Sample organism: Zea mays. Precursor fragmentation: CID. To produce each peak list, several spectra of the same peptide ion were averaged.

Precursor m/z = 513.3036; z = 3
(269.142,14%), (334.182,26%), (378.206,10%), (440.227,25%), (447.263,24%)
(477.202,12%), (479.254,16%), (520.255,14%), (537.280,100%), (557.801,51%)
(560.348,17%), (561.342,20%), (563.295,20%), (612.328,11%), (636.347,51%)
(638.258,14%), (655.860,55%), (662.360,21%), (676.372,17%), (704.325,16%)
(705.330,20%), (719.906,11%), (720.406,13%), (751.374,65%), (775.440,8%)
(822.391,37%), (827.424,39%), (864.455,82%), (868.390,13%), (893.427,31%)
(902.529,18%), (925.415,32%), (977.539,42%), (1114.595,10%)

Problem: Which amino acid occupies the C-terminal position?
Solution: R, that is, arginine.

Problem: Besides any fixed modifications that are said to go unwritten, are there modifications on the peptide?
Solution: No.

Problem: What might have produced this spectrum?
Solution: VKPVHIIDVPGHAR (99%)

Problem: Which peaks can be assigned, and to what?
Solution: y5^2+ (269.142); internal PVH (334.182); y4 (440.227); internal PVHI (447.263); internal HIID (479.254); y5-NH3 (520.255); y5 (537.280); y10^2+ (557.801); internal PVHII (560.348); b5 (561.342); y6 (636.347); y12^2+ (655.860); y13^2+ (719.906); y13^2+ iso1 (720.406); y7 (751.374); y8 (864.455); b8 (902.529); y9 (977.539); y10 (1114.595)